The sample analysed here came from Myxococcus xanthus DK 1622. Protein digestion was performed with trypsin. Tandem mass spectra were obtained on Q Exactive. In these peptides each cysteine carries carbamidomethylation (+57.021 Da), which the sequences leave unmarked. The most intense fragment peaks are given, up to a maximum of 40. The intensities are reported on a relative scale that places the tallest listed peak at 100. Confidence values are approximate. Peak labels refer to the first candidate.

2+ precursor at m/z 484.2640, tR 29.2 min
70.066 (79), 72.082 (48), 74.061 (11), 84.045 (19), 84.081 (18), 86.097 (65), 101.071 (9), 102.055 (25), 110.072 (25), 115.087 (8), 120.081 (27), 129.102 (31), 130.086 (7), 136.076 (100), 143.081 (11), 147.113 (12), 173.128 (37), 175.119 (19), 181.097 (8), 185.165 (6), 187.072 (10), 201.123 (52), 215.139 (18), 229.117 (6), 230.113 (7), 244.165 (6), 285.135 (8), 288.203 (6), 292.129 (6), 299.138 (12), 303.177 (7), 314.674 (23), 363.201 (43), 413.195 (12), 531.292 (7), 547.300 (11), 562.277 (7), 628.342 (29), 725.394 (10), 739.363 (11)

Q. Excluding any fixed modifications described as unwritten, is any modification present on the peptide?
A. No modification to report.

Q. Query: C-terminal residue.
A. Arginine, i.e. R.

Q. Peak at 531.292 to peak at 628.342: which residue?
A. With a residue mass of 97.053, proline (P) matches the gap of 97.050.

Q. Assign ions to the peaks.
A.
- y1, 175.119
- y2, 288.203
- y5, 531.292
- y6, 628.342
- y6^2+, 314.674
- y7, 725.394
- y7^2+, 363.201
- a1, 102.055
- a2, 215.139
- immonium P, 70.066
- immonium E-18, 84.045
- immonium L/I, 86.097

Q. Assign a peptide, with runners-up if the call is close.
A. ELPPGGELR
Match confidence: 99%
Other candidates: none in contention

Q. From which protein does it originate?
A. FHA domain protein (MXAN_3201, Q1D7H1), residues 118 to 126.